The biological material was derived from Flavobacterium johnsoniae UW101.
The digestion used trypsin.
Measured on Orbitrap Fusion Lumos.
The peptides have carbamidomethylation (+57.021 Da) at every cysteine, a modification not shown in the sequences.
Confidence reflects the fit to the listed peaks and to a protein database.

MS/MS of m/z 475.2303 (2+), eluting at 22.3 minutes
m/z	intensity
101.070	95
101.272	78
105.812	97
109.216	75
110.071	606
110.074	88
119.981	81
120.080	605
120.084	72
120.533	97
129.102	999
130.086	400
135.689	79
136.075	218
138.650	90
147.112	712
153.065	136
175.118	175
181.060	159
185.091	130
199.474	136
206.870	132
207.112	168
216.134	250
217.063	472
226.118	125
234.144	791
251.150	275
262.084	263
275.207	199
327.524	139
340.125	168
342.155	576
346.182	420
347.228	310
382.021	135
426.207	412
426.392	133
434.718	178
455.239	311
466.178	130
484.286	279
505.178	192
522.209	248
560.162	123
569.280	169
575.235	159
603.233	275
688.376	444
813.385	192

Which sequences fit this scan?
M[Oxidation]NGFHISK (secure, 99%)

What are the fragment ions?
| m/z | ion |
|---|---|
| 129.102 | y1-18 |
| 234.144 | y2 |
| 147.112 | y1 |
| 110.071 | imm. H |
| 120.080 | imm. F |
| 342.155 | int GFH |
| 688.376 | y6 |
| 130.086 | y1-17 |
| 455.239 | int GFHI |
| 347.228 | y3 |
| 484.286 | y4 |
| 603.233 | b5 |
| 262.084 | b2 |
| 216.134 | y2-18 |
| 575.235 | a5 |
| 466.178 | b4 |